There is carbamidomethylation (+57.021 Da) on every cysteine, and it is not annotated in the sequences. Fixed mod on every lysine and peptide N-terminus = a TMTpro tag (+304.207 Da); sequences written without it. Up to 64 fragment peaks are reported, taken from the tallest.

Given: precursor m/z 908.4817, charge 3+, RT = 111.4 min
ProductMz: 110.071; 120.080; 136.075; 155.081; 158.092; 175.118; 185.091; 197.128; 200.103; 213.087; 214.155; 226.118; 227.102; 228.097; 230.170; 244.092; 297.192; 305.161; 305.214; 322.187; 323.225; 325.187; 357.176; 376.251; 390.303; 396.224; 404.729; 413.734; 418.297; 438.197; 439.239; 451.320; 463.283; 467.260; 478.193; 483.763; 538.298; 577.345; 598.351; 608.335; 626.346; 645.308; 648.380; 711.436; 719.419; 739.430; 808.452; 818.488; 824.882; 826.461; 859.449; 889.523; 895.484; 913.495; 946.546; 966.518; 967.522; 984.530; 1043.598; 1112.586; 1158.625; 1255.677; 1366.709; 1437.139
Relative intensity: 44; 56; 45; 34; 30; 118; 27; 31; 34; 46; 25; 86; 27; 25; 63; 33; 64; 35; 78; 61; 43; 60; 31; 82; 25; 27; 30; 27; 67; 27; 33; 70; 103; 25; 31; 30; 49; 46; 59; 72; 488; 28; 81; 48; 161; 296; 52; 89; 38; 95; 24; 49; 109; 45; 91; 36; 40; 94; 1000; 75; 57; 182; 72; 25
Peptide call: ASYISSAQLDQPDPGAVAAAAIFR, probability 0.99
Modified residues: only the fixed ones | Formula: C115[13C]7H192N30[15N]2O38 | Monoisotopic mass: 2722.4251 Da | Error: -0.7 ppm | Matched intensity: 85% | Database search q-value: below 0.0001 | Protein match: Triokinase/FMN cyclase (Tkfc, Q8VC30) | Position in protein: 544-567 | Taxon: Mus musculus | Precursor neutral mass: 2722.423 Da | Order not fixed by the main ion series: L9-Q11, A20-I22
Ion assignments: 175.118 = y1; 322.187 = y2; 577.345 = y5; 648.380 = y6; 719.419 = y7; 818.488 = y8; 889.523 = y9; 946.546 = y10; 1043.598 = y11; 1158.625 = y12; 1255.677 = y13; 376.251 = b1; 463.283 = b2; 626.346 = b3; 739.430 = b4; 826.461 = b5; 913.495 = b6; 984.530 = b7; 1112.586 = b8; 158.092 = y1-NH3; 305.161 = y2-NH3; 1366.709 = y14-NH3; 608.335 = b3-H2O; 808.452 = b5-H2O; 895.484 = b6-H2O; 966.518 = b7-H2O; 598.351 = a3; 711.436 = a4; 155.081 = internal-PG; 185.091 = internal-PD-CO; 200.103 = internal-AQ; 213.087 = internal-PD; 226.118 = internal-QP; 244.092 = internal-DQ; 325.187 = internal-PGAV; 357.176 = internal-QLD; 396.224 = internal-PGAVA; 438.197 = internal-QPDP; 467.260 = internal-PGAVAA; 120.080 = F immonium; 136.075 = Y immonium; 305.214 = whole tag; 967.522 = b7-H2O isotope

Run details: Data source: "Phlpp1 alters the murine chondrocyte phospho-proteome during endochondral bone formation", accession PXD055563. The specimen is from Mus musculus. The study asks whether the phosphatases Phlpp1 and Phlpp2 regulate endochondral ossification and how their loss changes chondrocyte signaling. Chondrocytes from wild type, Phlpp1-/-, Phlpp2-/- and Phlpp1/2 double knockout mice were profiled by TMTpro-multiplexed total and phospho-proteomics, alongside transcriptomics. Sample conditions: material: chondrocytes; extract: total protein (unenriched); fraction: 05. Protease: trypsin. Spectra from Orbitrap Fusion Lumos.